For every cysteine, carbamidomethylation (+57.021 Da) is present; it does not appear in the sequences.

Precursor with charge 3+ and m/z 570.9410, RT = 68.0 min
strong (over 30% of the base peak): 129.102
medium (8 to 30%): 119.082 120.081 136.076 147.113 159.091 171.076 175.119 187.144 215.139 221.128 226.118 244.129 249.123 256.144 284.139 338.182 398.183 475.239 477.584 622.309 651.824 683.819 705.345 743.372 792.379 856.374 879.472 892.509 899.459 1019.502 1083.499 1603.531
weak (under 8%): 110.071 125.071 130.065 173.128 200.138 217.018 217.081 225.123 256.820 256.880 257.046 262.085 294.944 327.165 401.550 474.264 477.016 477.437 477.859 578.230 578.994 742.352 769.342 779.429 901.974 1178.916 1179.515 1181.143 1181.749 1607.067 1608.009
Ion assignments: 110.071: imm(H), 120.081: imm(F), 136.076: imm(Y), 159.091: imm(W), 175.119: y1, 217.081: b2, 327.165: b3-H2O, 338.182: y2, 398.183: internal PWN, 475.239: y3, 622.309: y4, 651.824: y10-CH4SO++, 683.819: y10++, 705.345: y5-CH4SO, 742.352: b6, 769.342: y5, 792.379: y6-CH4SO, 856.374: y6, 1019.502: y8-CH4SO, 1083.499: y8
Interpretation: TDKPWNISM[+15.9949]FHYR (confidence 99%)
Formula: C78H111N21O21S; Calculated mass: 1709.7984 Da; Precursor error: +1.6 ppm; Share of listed intensity explained: 31%; Bonds covered: 10 of 12; Precursor neutral mass: 1709.801 Da

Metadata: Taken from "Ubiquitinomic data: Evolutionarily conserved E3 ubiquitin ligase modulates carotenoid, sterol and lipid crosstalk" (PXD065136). The sample was prepared from Phaffia rhodozyma. Recorded for this sample: strain: CBS 6938; material: cells; time: 12 h culture; extract: K-ε-GG ubiquitin remnant peptide enrichment. Protein cleavage by trypsin. For these measurements the instrument was Q Exactive HF-X and fragmentation was done by HCD.